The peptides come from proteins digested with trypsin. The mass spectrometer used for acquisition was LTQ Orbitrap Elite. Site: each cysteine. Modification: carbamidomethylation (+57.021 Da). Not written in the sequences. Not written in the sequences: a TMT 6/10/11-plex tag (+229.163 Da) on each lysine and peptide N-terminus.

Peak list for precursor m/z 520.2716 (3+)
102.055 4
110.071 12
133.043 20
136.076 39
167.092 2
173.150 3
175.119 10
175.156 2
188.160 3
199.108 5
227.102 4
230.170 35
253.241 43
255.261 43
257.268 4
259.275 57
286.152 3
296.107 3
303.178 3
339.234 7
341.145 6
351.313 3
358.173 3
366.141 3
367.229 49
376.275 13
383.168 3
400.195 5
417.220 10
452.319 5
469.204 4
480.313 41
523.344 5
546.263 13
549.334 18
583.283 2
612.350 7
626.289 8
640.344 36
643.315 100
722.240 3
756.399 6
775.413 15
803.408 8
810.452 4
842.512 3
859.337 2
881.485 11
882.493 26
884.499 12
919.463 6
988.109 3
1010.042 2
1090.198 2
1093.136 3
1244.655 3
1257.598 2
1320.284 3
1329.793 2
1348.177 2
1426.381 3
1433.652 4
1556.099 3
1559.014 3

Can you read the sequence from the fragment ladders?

The neutral mass calculated from the precursor m/z 520.2716 and charge 3+ is 1557.793 Da.

y ladder from the C-terminus, baseline water + proton = 19.018:
y1 175.119: +156.101 = R
y2 303.178: +128.059 = Q
y3 417.220: +114.042 = N
y4 546.263: +129.043 = E
y5 643.315: +97.052 = P
y6 756.399: +113.084 = L/I
y7 919.463: +163.064 = Y
From the final y ion to the whole peptide (MH+): 639.34 = a gap of unknown composition

The b-ion series, read from the N-terminus, with a start of 1.007 (one proton):
b1 367.229: +366.222 = H with the terminal +229.16
b2 480.313: +113.084 = L/I
b3 640.344: +160.031 = C(+57.02)
b4 803.408: +163.064 = Y

Matched to HLCYLPENQR, 1557.792 Da calc. Caveat: nothing in these steps tells L from I.

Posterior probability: 99%
Peak identities:
Imm-E 102.055
Imm-H 110.071
Imm-C(cam) 133.043
Imm-Y 136.076
y1+ 175.119
int. PE-CO 199.108
int. PE 227.102
tag ion 230.170
y2-NH3+ 286.152
y2+ 303.178
a1+ 339.234
int. PEN 341.145
b1+ 367.229
y3-NH3+ 400.195
y3+ 417.220
a2+ 452.319
int. PENQ 469.204
b2+ 480.313
y4+ 546.263
a3+ 612.350
y5-NH3+ 626.289
b3+ 640.344
y5+ 643.315
y6+ 756.399
a4+ 775.413
b4+ 803.408
y7+ 919.463